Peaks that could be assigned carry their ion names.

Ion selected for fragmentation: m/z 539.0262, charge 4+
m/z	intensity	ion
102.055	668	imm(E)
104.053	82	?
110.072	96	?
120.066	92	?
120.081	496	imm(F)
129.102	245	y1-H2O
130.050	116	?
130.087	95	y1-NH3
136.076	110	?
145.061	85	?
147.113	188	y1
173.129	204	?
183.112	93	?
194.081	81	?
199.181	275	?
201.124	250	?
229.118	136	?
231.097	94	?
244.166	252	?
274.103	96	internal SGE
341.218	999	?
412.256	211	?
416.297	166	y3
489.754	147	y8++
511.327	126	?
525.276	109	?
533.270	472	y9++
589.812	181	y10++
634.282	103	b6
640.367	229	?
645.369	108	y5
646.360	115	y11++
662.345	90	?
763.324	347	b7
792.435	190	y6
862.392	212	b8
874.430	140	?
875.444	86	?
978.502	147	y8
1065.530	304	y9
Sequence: KFDGGEEVLISGEFNDLRK
Est. probability: 99%
Modifications: none | Formula: C95H149N25O32 | Theoretical neutral mass: 2152.0800 Da | Mass error: -2.0 ppm | Explained intensity: 52% | Bond coverage: 10 of 18 | Protein match: 2,4-dienoyl-CoA reductase [(3E)-enoyl-CoA-producing], mitochondrial (DECR1, Q16698) | Protein's organism: Homo sapiens | Measured neutral mass: 2152.076 Da

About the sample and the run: The sample was prepared from Homo sapiens. Recorded for this sample: material: liver tissue; method: LC-MS/MS, Q Exactive HF. Peptides were fragmented with HCD.